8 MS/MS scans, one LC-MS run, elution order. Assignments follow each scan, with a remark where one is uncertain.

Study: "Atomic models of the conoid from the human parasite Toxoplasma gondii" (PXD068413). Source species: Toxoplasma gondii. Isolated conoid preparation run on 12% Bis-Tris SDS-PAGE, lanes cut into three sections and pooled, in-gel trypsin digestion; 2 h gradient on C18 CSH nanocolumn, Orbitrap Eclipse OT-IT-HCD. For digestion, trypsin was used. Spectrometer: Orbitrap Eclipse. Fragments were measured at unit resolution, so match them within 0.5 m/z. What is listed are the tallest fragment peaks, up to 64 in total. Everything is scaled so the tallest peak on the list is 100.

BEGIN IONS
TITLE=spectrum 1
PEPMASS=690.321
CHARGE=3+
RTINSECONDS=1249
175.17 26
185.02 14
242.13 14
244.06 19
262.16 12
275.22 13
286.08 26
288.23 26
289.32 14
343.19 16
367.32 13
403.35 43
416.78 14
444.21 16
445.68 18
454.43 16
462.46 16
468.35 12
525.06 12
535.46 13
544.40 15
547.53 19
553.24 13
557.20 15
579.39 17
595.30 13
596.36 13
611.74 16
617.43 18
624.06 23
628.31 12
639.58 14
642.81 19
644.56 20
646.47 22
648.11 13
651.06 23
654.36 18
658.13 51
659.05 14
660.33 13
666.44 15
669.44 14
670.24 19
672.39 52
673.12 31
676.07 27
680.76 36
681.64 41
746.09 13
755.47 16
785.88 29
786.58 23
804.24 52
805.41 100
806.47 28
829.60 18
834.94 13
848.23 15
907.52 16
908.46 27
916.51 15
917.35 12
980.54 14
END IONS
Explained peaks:
y8 805.41
y8 2+ 403.35
y16 2+ 755.47
y17 2+ +P 804.24
b5 462.46
b15 2+ 680.76
b5-H2O 444.21
y1 or b2 175.17
b3-H2O or y2-H2O 244.06
y2 or b3 262.16
y8 M+1 806.47
Best match: SSSLSPPASSSSSTPSSNSASR with an M+1 precursor
Est. probability: 60%
Other candidates: none of these (40%)

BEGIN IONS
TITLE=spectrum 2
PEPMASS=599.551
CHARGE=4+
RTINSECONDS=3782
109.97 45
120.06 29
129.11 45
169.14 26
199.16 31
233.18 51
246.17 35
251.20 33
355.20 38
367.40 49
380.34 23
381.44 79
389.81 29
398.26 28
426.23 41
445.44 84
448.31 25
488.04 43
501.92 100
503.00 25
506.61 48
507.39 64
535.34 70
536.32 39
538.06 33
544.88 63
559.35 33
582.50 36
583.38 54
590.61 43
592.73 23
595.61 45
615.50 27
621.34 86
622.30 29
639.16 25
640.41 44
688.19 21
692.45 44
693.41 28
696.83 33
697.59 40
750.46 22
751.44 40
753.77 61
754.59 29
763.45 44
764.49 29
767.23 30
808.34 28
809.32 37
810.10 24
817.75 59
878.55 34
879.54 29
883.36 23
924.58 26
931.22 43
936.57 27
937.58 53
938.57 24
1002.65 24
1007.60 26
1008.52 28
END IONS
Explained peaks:
y2 +AR 246.17
y4 +NF 507.39
y9 1008.52
y13 2+ 697.59
y15 2+ +QL 817.75
y17 2+ +PE 931.22
b2 +HL 251.20
b3 +F 398.26
b4 +H 535.34
b6 2+ +PE 381.44
b7 2+ +Q 445.44
b8 +L 1002.65
b8 2+ 501.92
b13 3+ 506.61
b14 3+ +D 544.88
b3-H2O 380.34
y17 3+ or b11-H2O 2+ 621.34
y14 2+ or y20 3+ 753.77
Imm-H 109.97
Imm-F 120.06
Best match: HLFHPEQLISGKEDAAN[Deamidated]NFAR
Est. probability: 60%
Other candidates: HLFHPEQ[Deamidated]LISGKEDAANNFAR (20%); HLFHPEQLISGKEDAANNFAR with an M+1 precursor (5%); none of these (15%)
Source protein: Tubulin alpha chain (P10873); Protein positions: 85-105

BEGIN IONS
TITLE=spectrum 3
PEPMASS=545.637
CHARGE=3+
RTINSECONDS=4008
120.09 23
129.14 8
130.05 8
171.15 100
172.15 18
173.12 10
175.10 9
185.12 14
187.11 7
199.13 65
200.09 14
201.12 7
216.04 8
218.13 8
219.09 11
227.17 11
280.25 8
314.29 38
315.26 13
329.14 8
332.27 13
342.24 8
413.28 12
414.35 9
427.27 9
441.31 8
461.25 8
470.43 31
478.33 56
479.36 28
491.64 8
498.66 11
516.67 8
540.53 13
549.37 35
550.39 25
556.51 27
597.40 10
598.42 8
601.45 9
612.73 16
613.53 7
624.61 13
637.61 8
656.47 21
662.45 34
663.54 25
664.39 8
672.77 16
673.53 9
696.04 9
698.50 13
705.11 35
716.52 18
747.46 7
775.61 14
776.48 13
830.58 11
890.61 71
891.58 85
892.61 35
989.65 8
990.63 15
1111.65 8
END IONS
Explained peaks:
y1 +R 175.10
y5 597.40
y6 +T 698.50
y8 2+ +KL 470.43
y8 3+ 314.29
y9 2+ +G 498.66
y10 +N[Deamidated] 1111.65
y10 2+ 556.51
y12 2+ +SL 656.47
y13 2+ +P 705.11
b2 +II 227.17
a2 199.13
y11 2+ or b12-H2O 2+ 612.73
Imm-F 120.09
Best match: IIPSLN[Deamidated]GKLTGM[Oxidation]AFR
Est. probability: 98%
Elemental formula: C73H123N19O21S; Intensity explained: 26%; Bond coverage: 8 of 14; Source protein: Glyceraldehyde-3-phosphate dehydrogenase (GAPDH1, A0A125YJ40); Protein positions: 371-385; Residues the ladder does not order: S4-L5, K8-L9, G11-F14

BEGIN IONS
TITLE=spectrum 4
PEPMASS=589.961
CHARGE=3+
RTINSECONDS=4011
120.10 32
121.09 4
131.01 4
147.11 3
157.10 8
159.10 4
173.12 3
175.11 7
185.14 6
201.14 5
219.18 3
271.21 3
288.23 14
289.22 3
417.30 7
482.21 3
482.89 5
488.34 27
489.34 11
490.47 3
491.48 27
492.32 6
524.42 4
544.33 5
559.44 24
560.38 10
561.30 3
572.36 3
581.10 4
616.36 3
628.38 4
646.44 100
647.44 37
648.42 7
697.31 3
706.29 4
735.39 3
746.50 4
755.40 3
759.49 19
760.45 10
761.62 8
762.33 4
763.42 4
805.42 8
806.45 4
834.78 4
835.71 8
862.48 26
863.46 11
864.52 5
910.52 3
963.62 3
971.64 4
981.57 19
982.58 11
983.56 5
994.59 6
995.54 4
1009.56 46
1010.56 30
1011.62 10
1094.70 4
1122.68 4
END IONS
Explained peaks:
y1 +R 175.11
y2 +L 288.23
y3 +E 417.30
y4 +A 488.34
y5 +A 559.44
y6 +S 646.44
y7 +I 759.49
y9 +GF 963.62
b7 805.42
b8 +G 862.48
b9 +F 1009.56
b10 +I 1122.68
y1-H2O 157.10
y6-H2O 628.38
b5-NH3 616.36
a2 219.18
Imm-F 120.10
y4 M+1 489.34
y5 M+1 560.38
y6 M+1 647.44
y7 M+1 760.45
b7 M+1 806.45
b8 M+1 863.46
b9 M+1 1010.56
Best match: VFDRDGN[Deamidated]GFISAAELR
Est. probability: 90%
Elemental formula: C77H118N22O26; Intensity explained: 67%; Bond coverage: 9 of 15; Source protein: Calmodulin (TGME49_249240, A0A125YS29); Protein positions: 92-107; Residues the ladder does not order: V1-N7

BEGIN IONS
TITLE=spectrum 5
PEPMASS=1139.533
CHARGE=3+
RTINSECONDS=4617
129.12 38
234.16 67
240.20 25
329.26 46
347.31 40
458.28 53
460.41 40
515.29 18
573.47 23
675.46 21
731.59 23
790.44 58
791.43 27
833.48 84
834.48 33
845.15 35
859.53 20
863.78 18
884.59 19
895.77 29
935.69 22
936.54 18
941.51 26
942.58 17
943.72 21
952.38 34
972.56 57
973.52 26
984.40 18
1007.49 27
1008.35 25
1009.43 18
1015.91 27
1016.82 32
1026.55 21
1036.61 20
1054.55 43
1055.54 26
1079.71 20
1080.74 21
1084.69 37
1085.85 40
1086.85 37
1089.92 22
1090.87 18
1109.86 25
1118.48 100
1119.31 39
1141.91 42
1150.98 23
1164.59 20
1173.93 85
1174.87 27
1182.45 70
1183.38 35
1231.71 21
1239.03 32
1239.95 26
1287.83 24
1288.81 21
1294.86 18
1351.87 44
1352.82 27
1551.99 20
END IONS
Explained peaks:
y2 +SK 234.16
y3 +I 347.31
y4 +L 460.41
y5 +L 573.47
y7 +GT 731.59
y9 +GM[Oxidation] 935.69
y11 +GS 1079.71
y14 +GGT 1294.86
y15 +G 1351.87
y17 +SL 1551.99
y18 2+ +H 845.15
y19 2+ +T 895.77
y20 2+ +I 952.38
y21 2+ +Q 1015.91
y22 2+ +F 1089.92
y23 2+ +G 1118.48
y25 2+ +LQ 1239.03
b3 +KEA 329.26
b4 +E 458.28
b5 +G 515.29
b6 +C[Carbamidomethyl] 675.46
b7 +D 790.44
b8 +C[Trioxidation] 941.51
b9 +L 1054.55
y1-H2O 129.12
y22-H2O 2+ 1080.74
b2-H2O 240.20
b10-H2O 1164.59
a9 1026.55
b10 or y24 2+ 1182.45
b7 M+1 791.43
b8 M+1 942.58
b9 M+1 1055.54
y15 M+1 1352.82
Best match: KEAEGC[Carbamidomethyl]DC[Trioxidation]LQGFQITHSLGGGTGSGM[Oxidation]GTLLISK
Est. probability: 90%
Elemental formula: C140H230N40O53S3; Intensity explained: 55%; Bond coverage: 23 of 32; Source protein: Tubulin beta chain (P10878); Protein positions: 122-154; Residues the ladder does not order: K1-A3, S17-L18, G20-T22, G23-S24, G25-M26, G27-T28, S32-K33

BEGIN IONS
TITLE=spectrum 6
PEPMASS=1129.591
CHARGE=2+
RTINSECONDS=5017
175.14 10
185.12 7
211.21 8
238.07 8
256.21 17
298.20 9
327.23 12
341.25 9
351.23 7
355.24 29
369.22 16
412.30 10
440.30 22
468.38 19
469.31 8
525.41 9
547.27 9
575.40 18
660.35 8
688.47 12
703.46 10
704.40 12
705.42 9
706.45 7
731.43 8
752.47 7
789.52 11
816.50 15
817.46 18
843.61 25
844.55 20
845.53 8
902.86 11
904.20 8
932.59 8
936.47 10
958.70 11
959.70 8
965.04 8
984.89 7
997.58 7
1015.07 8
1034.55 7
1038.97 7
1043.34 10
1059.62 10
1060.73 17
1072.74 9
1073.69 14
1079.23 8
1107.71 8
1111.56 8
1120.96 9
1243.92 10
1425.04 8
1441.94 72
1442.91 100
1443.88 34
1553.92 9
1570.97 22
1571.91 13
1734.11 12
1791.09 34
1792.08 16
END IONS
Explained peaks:
y1 +R 175.14
y6 731.43
y7 +L 844.55
y9 +TD 1060.73
y13 1442.91
y14 +Q 1570.97
y15 +Y 1734.11
y16 +G 1791.09
b2 +IP 211.21
b3 +S 298.20
b4 +A 369.22
b5 +V 468.38
b6 +G 525.41
b7 +Y 688.47
b8 +Q 816.50
y14-NH3 1553.92
b4-H2O 351.23
b10-NH3 997.58
a4 341.25
a7 660.35
p-H2O 2+ 1120.96
b5 M+1 469.31
y7 M+1 845.53
y13 M+1 1443.88
y14 M+1 1571.91
y16 M+1 1792.08
Best match: IPSAVGYQPTLATDLGQLQ[Deamidated]ER
Est. probability: 45%
Other candidates: IPSAVGYQPTLATDLGQ[Deamidated]LQER (35%); IPSAVGYQ[Deamidated]PTLATDLGQLQER (10%)
The peaks do not settle the modification site.
Source protein: ATP synthase subunit beta (ATPB, A0A125YYY5); Protein positions: 354-374

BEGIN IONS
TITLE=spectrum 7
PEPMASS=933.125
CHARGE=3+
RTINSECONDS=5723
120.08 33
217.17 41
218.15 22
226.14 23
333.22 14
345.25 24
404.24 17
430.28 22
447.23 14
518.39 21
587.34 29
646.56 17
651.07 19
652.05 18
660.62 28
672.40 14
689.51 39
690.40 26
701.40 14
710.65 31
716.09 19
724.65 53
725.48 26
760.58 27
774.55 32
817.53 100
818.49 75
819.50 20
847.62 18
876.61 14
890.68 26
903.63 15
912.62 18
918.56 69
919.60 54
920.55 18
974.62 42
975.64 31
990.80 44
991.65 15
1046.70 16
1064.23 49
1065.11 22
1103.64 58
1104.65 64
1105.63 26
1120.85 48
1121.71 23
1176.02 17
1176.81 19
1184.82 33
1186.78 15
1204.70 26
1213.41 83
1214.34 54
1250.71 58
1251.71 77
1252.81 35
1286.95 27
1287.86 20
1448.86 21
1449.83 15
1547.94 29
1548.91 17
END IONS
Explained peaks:
y3 +WAK 404.24
y4 +N 518.39
y6 +GN 689.51
y7 +A 760.58
y8 +G 817.53
y9 +T 918.56
y10 +Q 1046.70
y11 +G 1103.64
y12 +F 1250.71
y17 2+ 912.62
y18 2+ +R 990.80
y19 2+ +F 1064.23
y20 2+ +L 1120.85
y21 2+ +Q 1184.82
y22 2+ +G 1213.41
y23 2+ +F 1286.95
y24 3+ +P 890.68
b3 +AGP 226.14
b5 +FG 430.28
b9 974.62
b11 +PD 1186.78
b13 +N[Deamidated]F 1448.86
b14 +V 1547.94
b14 2+ 774.55
b16 2+ +FG 876.61
y6-NH3 672.40
b13-H2O 2+ 716.09
a4 or y6 2+ 345.25
y17-H2O 2+ or y25-H2O 3+ 903.63
Imm-F 120.08
b9 M+1 975.64
b13 M+1 1449.83
b14 M+1 1548.91
Best match: AGPFGQLFRPDN[Deamidated]FVFGQTGAGNNWAK
Est. probability: 90%
Elemental formula: C129H181N35O36; Intensity explained: 54%; Bond coverage: 19 of 25; Source protein: Tubulin beta chain (P10878); Protein positions: 78-103; Residues the ladder does not order: A1-G2, P10-D11, N12-F13, G21-N22, W24-K26

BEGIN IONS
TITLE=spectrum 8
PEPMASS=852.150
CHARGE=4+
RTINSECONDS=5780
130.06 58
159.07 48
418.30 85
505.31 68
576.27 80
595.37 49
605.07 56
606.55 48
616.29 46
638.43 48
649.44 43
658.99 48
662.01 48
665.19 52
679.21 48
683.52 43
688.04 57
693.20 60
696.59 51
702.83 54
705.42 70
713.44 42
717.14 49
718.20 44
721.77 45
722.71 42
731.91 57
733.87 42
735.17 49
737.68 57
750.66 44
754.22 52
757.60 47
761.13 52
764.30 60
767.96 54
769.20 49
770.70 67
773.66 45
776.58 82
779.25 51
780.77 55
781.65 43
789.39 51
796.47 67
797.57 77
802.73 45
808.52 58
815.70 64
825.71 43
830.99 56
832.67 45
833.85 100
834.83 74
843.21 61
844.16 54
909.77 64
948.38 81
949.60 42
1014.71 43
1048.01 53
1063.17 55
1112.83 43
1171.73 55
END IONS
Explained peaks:
y4 418.30
y5 +S 505.31
y6 +A 576.27
y7 +E 705.42
y8 +A 776.58
y10 +GD 948.38
b7 796.47
Imm-W 159.07
Best match: DIKPENVIVNDEWQIQIC[Carbamidomethyl]DFGDAEASADGR with an M+1 precursor
Est. probability: 90%
Elemental formula: C145H222N40O53S; Intensity explained: 16%; Bond coverage: 7 of 29; Source protein: Protein kinase (TGME49_231070, S8F667); Protein positions: 854-883; Residues the ladder does not order: D1-V7, I8-F20, G21-D22, A27-R30